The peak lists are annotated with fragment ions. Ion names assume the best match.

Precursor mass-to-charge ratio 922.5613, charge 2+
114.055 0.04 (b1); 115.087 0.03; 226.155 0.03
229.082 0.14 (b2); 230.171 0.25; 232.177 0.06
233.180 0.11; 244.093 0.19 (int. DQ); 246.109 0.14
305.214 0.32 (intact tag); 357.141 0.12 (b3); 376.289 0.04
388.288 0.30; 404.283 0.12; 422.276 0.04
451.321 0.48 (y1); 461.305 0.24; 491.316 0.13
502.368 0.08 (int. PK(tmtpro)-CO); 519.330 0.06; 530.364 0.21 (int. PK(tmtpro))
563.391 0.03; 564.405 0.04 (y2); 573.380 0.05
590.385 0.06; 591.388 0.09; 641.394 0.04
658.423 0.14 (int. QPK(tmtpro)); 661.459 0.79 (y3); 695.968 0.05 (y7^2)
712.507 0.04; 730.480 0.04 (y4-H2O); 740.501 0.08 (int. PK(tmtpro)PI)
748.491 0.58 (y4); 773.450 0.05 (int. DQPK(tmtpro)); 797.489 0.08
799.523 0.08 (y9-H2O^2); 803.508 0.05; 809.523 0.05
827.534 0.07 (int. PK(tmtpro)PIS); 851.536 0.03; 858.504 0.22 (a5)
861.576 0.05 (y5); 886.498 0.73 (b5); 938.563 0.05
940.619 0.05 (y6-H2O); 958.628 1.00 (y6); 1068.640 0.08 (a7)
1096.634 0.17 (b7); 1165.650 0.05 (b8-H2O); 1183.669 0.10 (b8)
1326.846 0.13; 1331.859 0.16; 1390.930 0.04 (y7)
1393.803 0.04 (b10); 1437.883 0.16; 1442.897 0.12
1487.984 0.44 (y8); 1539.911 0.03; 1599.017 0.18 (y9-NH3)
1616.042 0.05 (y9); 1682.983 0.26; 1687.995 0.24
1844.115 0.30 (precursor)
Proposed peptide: (ac)-ADQPK(tmtpro)PISPLK(tmtpro)
P(correct): 0.99
Modified residues: acetylation on the N-terminus, a TMTpro tag on K5 and a TMTpro tag on K11
Formula: C72[13C]14H144N16[15N]4O23
Calculated monoisotopic mass: 1843.1064 Da
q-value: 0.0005
Taxon: Homo sapiens
Neutral mass: 1843.108 Da

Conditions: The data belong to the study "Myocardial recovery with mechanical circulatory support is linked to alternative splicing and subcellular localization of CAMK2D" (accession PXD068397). Species of origin: Homo sapiens. Enzymatic digestion was performed using trypsin. Measured on Q Exactive HF-X. Fragment peaks have been charge-reduced to 1+ wherever their charge could be determined.